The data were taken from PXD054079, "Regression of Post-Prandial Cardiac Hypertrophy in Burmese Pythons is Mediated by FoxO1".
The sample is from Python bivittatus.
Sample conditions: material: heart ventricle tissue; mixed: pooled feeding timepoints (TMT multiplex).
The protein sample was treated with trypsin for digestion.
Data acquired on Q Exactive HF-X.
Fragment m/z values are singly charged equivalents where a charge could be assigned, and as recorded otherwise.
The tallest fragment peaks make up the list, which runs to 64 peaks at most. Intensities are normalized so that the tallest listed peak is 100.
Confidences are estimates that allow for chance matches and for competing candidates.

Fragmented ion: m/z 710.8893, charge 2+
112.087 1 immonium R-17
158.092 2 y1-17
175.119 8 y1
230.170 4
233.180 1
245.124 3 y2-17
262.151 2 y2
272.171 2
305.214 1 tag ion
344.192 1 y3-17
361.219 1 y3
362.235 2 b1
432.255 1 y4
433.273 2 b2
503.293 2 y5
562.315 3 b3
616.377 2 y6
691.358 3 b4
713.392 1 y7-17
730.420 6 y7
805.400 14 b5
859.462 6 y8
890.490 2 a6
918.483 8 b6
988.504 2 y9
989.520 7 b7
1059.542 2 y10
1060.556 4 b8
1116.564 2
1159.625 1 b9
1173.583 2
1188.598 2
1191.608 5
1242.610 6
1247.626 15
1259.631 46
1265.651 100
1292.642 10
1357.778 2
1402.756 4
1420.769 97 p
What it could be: {"(tmtpro)-GAEENIAAVSR": "99%"}
Chemical formula: C53[13C]7H102N16[15N]2O21; Intensity explained: 48%; Bonds covered: 10 of 10; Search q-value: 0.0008; Taxon: Python bivittatus; Neutral mass: 1419.764 Da; Order taken from the database: none